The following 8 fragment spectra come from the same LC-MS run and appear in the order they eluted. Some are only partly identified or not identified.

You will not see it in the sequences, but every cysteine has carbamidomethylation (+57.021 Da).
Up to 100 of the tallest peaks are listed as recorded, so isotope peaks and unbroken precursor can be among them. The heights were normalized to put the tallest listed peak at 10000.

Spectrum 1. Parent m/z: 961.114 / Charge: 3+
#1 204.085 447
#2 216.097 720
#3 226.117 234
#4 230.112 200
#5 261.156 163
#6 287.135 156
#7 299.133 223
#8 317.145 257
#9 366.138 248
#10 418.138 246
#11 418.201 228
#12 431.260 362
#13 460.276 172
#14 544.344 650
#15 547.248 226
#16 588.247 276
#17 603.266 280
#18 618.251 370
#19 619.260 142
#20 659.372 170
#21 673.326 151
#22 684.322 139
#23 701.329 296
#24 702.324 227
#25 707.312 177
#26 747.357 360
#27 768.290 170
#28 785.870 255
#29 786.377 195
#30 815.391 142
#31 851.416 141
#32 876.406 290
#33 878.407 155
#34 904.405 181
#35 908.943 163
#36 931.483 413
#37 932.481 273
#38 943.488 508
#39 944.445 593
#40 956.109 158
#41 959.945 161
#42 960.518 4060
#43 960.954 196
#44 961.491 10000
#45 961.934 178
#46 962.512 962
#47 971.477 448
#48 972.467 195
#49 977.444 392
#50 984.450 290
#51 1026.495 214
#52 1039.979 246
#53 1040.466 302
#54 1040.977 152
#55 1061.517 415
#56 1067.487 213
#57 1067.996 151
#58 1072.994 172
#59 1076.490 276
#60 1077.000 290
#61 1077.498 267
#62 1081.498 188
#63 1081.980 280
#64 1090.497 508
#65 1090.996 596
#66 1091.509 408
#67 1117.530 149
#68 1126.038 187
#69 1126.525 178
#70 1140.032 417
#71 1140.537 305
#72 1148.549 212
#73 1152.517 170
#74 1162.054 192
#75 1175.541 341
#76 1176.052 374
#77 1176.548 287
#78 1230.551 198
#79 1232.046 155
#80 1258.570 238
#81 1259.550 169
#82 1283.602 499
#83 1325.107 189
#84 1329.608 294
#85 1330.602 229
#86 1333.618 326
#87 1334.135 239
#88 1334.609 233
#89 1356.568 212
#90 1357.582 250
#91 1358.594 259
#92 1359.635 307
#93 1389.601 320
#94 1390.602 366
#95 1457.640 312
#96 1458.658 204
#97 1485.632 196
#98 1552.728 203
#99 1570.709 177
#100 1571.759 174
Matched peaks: 216.097 (b2); 287.135 (int SQA); 299.133 (b3-H2O); 317.145 (b3); 418.201 (y3); 547.248 (y4); 603.266 (b6); 684.322 (b7-H2O); 747.357 (y6); 785.870 (y14^2); 786.377 (y14^2 iso1); 876.406 (y7); 944.445 (b19-NH3^2); 977.444 (y8); 1039.979 (y19^2); 1081.498 (y20-H2O^2); 1081.980 (y20-NH3^2); 1090.497 (y20^2); 1090.996 (y20^2 iso1); 1140.032 (y21^2); 1140.537 (y21^2 iso1); 1175.541 (y22^2); 1176.052 (y22^2 iso1); 1176.548 (y22^2 iso2); 1230.551 (y23-H2O^2); 1258.570 (y11); 1325.107 (y25-NH3^2); 1329.608 (y12); 1330.602 (y12 iso1); 1333.618 (y25^2); 1457.640 (y13); 1552.728 (b15); 1570.709 (y14)
Candidate: SQTSQAVTGGHT[Formyl]QIQAGSHTETVEQDR 70%

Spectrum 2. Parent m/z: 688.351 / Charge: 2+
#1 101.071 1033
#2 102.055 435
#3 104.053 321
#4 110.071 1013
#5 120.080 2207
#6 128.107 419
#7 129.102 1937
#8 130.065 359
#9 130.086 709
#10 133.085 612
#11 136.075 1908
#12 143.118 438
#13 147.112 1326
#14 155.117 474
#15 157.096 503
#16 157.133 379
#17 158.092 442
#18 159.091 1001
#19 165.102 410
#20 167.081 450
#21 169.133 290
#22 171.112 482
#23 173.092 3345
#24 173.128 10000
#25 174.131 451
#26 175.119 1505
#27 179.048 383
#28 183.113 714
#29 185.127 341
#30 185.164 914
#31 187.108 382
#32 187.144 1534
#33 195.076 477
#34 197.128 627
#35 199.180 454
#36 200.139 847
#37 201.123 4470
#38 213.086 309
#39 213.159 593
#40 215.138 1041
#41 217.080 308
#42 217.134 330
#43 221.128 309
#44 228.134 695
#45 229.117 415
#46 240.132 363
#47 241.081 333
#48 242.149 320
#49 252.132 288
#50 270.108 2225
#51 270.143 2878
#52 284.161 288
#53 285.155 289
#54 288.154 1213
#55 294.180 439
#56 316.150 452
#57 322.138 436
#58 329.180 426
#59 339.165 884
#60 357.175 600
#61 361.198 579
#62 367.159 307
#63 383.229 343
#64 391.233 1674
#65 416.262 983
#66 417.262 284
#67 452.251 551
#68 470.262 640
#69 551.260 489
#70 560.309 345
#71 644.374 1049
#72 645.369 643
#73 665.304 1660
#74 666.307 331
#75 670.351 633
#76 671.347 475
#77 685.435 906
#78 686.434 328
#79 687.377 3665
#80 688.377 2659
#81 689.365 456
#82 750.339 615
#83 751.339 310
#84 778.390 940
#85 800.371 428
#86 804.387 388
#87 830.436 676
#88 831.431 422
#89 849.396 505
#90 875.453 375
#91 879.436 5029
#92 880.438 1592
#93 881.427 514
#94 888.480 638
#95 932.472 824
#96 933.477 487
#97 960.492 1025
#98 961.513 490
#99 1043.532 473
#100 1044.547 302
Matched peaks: 101.071 (imm. Q); 158.092 (y1-NH3); 159.091 (imm. W); 173.128 (a2); 174.131 (a2 iso1); 175.119 (y1); 183.113 (b2-H2O); 201.123 (b2); 240.132 (b3-H2O); 416.262 (y3); 417.262 (y3 iso1); 551.260 (y10-NH3^2); 670.351 (y6-NH3); 875.453 (y8); 932.472 (y9); 933.477 (y9 iso1)
Candidate: ISGWGSTSSPQLR 99%
Bonds covered: 5 of 12; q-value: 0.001; Peptide ends: one end was not made by the enzyme; Order not fixed by the main ion series: I1-S2, G3-W4, S6-P10, Q11-L12

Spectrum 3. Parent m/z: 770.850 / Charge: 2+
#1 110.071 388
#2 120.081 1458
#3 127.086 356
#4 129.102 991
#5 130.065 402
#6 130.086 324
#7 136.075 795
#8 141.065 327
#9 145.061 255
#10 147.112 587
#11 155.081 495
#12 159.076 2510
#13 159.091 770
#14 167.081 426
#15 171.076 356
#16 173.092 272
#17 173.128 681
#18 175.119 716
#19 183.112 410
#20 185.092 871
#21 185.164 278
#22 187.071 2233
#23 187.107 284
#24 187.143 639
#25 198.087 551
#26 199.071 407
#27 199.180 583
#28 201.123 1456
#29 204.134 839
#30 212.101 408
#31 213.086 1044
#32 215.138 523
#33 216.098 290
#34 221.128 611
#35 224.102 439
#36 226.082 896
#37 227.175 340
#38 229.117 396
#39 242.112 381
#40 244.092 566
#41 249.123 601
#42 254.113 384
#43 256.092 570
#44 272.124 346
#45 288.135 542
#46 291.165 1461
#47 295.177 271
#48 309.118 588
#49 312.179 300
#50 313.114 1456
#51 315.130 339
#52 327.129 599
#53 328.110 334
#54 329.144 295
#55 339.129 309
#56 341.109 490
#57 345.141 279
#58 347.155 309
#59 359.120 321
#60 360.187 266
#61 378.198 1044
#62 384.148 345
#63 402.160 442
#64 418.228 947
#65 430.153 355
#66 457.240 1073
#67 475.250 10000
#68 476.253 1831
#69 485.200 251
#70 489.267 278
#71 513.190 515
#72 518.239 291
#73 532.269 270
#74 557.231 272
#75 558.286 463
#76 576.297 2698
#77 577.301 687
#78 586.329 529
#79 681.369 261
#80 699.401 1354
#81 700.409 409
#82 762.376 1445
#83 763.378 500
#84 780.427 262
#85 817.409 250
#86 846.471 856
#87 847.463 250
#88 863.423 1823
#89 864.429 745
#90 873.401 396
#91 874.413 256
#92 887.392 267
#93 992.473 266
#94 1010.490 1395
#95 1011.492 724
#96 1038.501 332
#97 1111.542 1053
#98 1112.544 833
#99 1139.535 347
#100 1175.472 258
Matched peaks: 120.081 (imm. F); 129.102 (y1-H2O); 130.086 (y1-NH3); 145.061 (int SG); 147.112 (y1); 159.076 (a2); 159.091 (imm. W); 167.081 (int PS-H2O); 185.092 (int PS); 187.071 (b2); 187.107 (y2-NH3); 198.087 (int ASG-H2O); 204.134 (y2); 216.098 (int ASG); 221.128 (int FT-CO); 249.123 (int FT); 254.113 (int PSS-H2O); 256.092 (b3-H2O); 272.124 (int PSS); 288.135 (int TW); 291.165 (y3); 313.114 (b4-H2O); 329.144 (int PSSG); 345.141 (int SGAT[Formyl]); 360.187 (y4-H2O); 378.198 (y4); 384.148 (b5-H2O); 402.160 (b5); 457.240 (y5-H2O); 475.250 (y5); 476.253 (y5 iso1); 513.190 (b6-H2O); 558.286 (y6-H2O); 576.297 (y6); 577.301 (y6 iso1); 762.376 (y7); 763.378 (y7 iso1); 863.423 (y8); 864.429 (y8 iso1); 992.473 (y9-H2O); 1010.490 (y9); 1011.492 (y9 iso1); 1139.535 (y10)
Candidate: DASGAT[Formyl]FTWTPSSGK 75%; or DAS[Formyl]GATFTWTPSSGK 10%

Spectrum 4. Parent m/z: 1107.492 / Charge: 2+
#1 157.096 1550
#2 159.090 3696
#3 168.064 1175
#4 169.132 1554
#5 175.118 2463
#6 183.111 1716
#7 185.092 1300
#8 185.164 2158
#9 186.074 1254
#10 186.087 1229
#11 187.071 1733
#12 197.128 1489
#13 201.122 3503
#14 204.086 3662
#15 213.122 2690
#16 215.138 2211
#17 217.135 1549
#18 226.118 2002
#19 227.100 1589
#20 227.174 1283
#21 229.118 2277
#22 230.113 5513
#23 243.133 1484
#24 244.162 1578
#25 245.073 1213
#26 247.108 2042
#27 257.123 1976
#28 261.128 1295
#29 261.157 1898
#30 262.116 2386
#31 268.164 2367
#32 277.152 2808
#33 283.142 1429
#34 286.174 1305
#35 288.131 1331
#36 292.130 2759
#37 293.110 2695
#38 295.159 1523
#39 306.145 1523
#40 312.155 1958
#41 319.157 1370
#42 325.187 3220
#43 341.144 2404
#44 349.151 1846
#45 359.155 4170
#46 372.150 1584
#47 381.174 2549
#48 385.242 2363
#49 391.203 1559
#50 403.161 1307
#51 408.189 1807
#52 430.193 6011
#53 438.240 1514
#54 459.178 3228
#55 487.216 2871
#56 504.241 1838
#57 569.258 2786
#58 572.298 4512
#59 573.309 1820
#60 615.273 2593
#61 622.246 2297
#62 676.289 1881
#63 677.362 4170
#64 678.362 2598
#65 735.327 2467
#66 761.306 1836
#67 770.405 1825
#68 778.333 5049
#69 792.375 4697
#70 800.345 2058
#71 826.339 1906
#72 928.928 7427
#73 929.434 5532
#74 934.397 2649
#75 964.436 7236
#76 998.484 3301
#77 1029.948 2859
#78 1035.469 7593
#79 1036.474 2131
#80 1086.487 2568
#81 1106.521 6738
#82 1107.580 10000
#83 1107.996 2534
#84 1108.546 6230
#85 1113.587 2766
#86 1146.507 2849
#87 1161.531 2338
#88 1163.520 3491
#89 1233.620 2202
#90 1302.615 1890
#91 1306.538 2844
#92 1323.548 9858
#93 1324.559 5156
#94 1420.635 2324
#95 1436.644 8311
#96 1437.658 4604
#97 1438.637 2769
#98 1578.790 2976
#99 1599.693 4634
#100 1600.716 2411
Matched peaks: 157.096 (b1); 226.118 (b2-H2O); 257.123 (int AGQ); 341.144 (b3-H2O); 349.151 (int GQY); 359.155 (b3); 372.150 (int DAGQ); 430.193 (b4); 487.216 (b5); 573.309 (y5-NH3); 615.273 (b6); 677.362 (y6); 678.362 (y6 iso1); 761.306 (b7-NH3); 778.333 (b7); 792.375 (y7); 800.345 (y14^2); 964.436 (y9); 1035.469 (y10); 1036.474 (y10 iso1); 1146.507 (y11-NH3); 1163.520 (y11); 1306.538 (y12-NH3); 1323.548 (y12); 1324.559 (y12 iso1); 1436.644 (y13); 1437.658 (y13 iso1); 1599.693 (y14)
Candidate: [Carbamyl]-LSDAGQYLCQAGDDSNSNKK 80%

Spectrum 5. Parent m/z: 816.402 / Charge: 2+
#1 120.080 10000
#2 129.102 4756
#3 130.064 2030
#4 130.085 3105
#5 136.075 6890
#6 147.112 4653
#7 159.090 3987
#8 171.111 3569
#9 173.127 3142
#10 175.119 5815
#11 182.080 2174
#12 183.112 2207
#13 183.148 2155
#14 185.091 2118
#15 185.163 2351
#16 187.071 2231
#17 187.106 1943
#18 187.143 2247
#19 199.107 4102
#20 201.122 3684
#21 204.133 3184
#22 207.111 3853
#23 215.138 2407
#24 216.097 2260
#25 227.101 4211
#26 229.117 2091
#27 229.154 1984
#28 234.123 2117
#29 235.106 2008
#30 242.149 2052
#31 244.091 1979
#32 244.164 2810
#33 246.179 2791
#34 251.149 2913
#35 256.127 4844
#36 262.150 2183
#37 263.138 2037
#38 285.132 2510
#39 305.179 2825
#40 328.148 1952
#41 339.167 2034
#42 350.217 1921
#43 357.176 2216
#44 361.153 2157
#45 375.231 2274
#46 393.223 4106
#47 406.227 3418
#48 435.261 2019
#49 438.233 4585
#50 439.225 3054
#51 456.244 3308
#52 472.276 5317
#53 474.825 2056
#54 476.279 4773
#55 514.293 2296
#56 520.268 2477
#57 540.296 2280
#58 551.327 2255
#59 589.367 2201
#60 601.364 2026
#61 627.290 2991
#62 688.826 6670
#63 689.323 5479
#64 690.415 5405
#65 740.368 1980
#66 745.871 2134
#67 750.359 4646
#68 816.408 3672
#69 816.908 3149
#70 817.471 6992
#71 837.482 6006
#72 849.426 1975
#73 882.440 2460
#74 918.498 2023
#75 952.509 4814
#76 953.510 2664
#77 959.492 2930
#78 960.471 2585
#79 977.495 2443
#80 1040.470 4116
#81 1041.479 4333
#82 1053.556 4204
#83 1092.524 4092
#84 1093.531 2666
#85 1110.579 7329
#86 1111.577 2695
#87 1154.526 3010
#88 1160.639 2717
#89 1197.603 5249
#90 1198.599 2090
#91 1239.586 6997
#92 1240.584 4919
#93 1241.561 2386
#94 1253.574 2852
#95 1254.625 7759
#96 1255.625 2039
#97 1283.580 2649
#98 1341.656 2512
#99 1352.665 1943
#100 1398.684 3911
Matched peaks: 120.080 (imm. F); 129.102 (y1-H2O); 130.085 (y1-NH3); 147.112 (y1); 187.106 (y2-NH3); 204.133 (y2); 305.179 (y3); 393.223 (b3); 406.227 (y4); 520.268 (y5); 540.296 (b4); 688.826 (y12^2); 689.323 (y12^2 iso1); 750.359 (y7); 849.426 (y8); 882.440 (b7); 959.492 (y9-H2O); 960.471 (y9-NH3); 977.495 (y9); 1092.524 (y10); 1093.531 (y10 iso1); 1239.586 (y11); 1240.584 (y11 iso1)
Candidate: [Carbamyl]-VLHFDQVTENTTGK 85%
Bonds covered: 11 of 13; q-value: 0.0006; Order not fixed by the main ion series: V1-L2, T8-E9

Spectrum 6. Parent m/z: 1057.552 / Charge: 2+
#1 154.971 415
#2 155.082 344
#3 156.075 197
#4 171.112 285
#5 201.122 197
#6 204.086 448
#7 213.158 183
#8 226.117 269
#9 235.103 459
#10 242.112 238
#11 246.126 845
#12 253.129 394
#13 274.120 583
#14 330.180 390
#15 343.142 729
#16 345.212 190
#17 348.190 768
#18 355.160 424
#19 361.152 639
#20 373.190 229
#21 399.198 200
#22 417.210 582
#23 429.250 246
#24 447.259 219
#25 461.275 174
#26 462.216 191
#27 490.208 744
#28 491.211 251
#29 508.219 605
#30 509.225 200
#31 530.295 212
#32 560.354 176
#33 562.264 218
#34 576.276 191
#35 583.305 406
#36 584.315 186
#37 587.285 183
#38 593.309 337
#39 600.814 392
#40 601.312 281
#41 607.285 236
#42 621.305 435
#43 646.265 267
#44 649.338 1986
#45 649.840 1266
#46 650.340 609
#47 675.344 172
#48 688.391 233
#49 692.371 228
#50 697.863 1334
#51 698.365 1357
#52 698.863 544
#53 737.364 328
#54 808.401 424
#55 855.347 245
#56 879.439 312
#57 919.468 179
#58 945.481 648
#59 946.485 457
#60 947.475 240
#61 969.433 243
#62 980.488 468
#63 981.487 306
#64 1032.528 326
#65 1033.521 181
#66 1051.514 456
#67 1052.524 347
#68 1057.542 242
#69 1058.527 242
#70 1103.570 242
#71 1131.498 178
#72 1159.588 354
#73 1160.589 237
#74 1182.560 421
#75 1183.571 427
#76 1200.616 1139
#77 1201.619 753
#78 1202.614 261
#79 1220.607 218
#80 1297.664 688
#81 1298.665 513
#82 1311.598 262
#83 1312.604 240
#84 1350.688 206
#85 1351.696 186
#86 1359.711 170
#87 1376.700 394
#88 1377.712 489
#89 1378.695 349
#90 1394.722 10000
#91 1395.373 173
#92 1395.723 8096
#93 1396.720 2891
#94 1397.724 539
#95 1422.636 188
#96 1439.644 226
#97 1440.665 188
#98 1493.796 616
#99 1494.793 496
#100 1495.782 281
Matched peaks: 171.112 (int VA); 201.122 (int IS); 213.158 (int LV); 226.117 (int PAG); 246.126 (a2); 274.120 (b2); 330.180 (int ISF-H2O); 343.142 (b3-H2O); 348.190 (int ISF); 361.152 (b3); 447.259 (int SFLV); 461.275 (int ISFL); 490.208 (b4-H2O); 491.211 (b4-H2O iso1); 508.219 (b4); 509.225 (b4 iso1); 593.309 (a5); 600.814 (y12^2); 601.312 (y12^2 iso1); 621.305 (b5); 649.338 (y13^2); 649.840 (y13^2 iso1); 650.340 (y13^2 iso2); 688.391 (y6); 697.863 (y14^2); 698.365 (y14^2 iso1); 698.863 (y14^2 iso2); 1032.528 (y10); 1057.542 (precursor^2); 1103.570 (y11); 1183.571 (y12-NH3); 1200.616 (y12); 1201.619 (y12 iso1); 1202.614 (y12 iso2); 1297.664 (b13); 1298.665 (b13 iso1); 1376.700 (y14-H2O); 1377.712 (y14-NH3); 1394.722 (y14); 1395.723 (y14 iso1); 1396.720 (y14 iso2); 1397.724 (y14 iso3); 1493.796 (y15); 1494.793 (y15 iso1)
Candidate: CISFLVPPPAGGTEEVATIR 99%
Bonds covered: 11 of 19; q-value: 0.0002; Peptide ends: one end was not made by the enzyme; Order not fixed by the main ion series: C1-I2, G11-T13, E15-R20

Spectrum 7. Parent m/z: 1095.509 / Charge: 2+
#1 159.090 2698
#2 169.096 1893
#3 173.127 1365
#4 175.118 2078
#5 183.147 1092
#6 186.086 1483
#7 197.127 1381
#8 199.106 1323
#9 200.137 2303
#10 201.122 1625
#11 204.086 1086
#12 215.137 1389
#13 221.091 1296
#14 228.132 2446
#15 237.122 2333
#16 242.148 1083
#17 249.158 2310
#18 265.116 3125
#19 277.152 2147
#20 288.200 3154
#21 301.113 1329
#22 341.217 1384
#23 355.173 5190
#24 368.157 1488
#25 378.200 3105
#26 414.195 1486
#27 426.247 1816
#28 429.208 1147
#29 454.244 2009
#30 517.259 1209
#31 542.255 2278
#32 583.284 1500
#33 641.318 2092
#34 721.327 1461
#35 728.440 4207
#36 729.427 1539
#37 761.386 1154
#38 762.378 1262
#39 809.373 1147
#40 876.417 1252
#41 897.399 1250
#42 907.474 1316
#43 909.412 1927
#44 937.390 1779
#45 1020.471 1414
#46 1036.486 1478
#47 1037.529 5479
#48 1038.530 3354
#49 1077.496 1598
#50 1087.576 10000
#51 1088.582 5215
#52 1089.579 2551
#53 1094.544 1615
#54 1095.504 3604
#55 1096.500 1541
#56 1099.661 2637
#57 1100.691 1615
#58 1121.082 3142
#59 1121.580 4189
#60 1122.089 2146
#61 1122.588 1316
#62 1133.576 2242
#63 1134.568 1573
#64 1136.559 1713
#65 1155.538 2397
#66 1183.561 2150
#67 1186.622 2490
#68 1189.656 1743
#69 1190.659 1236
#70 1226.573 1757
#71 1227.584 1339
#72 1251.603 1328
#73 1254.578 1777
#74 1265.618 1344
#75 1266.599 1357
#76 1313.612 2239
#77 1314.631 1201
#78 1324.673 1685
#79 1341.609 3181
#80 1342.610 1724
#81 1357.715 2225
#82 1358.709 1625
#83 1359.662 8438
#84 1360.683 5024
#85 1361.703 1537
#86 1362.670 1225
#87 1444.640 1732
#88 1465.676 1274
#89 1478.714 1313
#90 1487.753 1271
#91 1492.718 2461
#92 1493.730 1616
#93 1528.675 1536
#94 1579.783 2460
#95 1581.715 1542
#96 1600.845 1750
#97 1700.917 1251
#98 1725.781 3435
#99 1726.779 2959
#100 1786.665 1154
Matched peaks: 159.090 (imm. W); 175.118 (y1); 249.158 (a2); 277.152 (b2); 378.200 (b3); 721.327 (y6); 937.390 (y8); 1036.486 (y9); 1095.504 (precursor^2); 1136.559 (b10-H2O); 1183.561 (y10); 1254.578 (y11); 1341.609 (y12); 1342.610 (y12 iso1); 1725.781 (y15); 1726.779 (y15 iso1)
Candidate: IYTSPTWSAFVTDSSWS[Formyl]AR 30%; or IYTSPTWSAFVTDSS[Formyl]WSAR 25%; or IYTSPTWSAFVTDS[Formyl]SWSAR 25%

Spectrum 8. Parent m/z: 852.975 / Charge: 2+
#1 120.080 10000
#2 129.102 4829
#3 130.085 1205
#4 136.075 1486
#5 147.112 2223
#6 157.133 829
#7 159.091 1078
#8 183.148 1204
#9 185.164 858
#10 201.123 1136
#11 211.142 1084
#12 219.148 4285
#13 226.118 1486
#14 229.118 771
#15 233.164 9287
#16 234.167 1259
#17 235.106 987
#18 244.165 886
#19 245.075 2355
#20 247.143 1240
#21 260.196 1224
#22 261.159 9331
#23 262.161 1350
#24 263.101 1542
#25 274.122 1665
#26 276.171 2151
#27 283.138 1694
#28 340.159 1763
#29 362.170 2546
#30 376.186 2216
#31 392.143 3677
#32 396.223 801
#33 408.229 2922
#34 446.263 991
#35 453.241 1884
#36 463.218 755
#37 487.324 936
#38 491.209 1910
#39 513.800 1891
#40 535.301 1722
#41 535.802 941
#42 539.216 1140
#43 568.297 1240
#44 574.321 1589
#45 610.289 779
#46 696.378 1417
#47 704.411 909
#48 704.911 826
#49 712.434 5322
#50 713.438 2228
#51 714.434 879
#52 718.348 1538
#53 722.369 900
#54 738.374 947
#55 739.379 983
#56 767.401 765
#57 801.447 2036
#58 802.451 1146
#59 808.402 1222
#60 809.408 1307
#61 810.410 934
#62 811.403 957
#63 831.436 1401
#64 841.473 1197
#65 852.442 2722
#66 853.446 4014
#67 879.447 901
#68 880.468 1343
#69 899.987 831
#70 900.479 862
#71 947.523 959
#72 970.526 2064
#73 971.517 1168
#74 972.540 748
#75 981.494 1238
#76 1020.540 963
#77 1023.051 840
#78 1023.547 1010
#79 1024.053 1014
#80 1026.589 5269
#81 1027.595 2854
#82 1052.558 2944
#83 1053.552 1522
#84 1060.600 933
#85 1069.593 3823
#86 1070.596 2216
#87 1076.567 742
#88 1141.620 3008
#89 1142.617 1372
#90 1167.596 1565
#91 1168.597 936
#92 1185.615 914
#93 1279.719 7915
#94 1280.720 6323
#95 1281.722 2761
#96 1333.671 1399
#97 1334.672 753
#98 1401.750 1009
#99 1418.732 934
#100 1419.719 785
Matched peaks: 120.080 (imm. F); 129.102 (y1-H2O); 130.085 (y1-NH3); 147.112 (y1); 233.164 (a2); 234.167 (a2 iso1); 260.196 (y2); 261.159 (b2); 262.161 (b2 iso1); 376.186 (int FID); 408.229 (b3); 446.263 (y4); 535.301 (y9^2); 535.802 (y9^2 iso1); 574.321 (y5); 801.447 (y7); 802.451 (y7 iso1); 972.540 (y8); 1052.558 (y9-NH3); 1069.593 (y9); 1070.596 (y9 iso1); 1167.596 (y10-NH3); 1168.597 (y10-NH3 iso1)
Candidate: FIFIDPK[Carbamyl]NIQDALK 90%
Bonds covered: 9 of 13; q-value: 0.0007; Order not fixed by the main ion series: F1-I2, I4-D5, N8-I9, D11-A12

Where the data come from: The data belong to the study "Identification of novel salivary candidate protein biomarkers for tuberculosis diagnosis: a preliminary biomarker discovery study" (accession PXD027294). The sample originates from Homo sapiens. The sample: material: saliva. The digest was prepared with trypsin. The mass spectrometer used was Q Exactive, with HCD as the fragmentation method.